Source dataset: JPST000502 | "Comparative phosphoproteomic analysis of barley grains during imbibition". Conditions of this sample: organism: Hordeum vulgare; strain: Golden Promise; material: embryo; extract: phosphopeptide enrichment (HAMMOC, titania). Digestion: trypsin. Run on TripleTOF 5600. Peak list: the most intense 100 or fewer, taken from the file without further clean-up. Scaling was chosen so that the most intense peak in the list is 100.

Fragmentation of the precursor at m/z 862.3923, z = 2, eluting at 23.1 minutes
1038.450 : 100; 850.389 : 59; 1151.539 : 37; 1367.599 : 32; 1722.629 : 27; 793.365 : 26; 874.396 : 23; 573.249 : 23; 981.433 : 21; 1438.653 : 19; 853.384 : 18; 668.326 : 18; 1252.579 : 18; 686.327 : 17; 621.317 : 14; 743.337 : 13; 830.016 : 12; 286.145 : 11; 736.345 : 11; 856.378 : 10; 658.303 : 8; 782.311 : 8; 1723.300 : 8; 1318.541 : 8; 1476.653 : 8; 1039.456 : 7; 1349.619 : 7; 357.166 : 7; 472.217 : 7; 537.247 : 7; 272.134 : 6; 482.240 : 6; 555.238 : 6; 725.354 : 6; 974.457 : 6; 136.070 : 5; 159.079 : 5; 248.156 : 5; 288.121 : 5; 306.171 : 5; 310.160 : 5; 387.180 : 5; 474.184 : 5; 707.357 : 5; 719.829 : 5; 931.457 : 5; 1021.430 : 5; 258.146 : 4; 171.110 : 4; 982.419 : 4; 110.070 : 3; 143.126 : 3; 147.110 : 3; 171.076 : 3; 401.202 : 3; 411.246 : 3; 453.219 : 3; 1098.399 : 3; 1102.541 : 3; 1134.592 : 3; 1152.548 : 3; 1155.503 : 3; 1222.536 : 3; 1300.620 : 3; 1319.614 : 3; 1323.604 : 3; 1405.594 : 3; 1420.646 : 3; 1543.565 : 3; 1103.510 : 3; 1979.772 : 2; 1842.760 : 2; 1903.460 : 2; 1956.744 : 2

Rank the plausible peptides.
DAVAN(deam)TLGMGGDNTSATK [99%]

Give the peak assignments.
147.110	y1
159.079	a2
248.156	y2
258.146	a3
286.145	b3
401.202	int. AN(deam)TL
555.238	b6-H2O
573.249	b6
621.317	y6
668.326	b7-H2O
686.327	b7
719.829	y15++
725.354	b8-H2O
736.345	y7
793.365	y8
850.389	y9
853.384	precursor-H2O++
856.378	b9-H2O
874.396	b9
981.433	y10
1021.430	y11-NH3
1038.450	y11
1039.456	y11 13C
1151.539	y12
1152.548	y12 13C
1252.579	y13
1318.541	b14
1349.619	y14-H2O
1367.599	y14
1405.594	b15
1420.646	y15-H2O
1438.653	y15
1476.653	b16

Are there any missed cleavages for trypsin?
None present.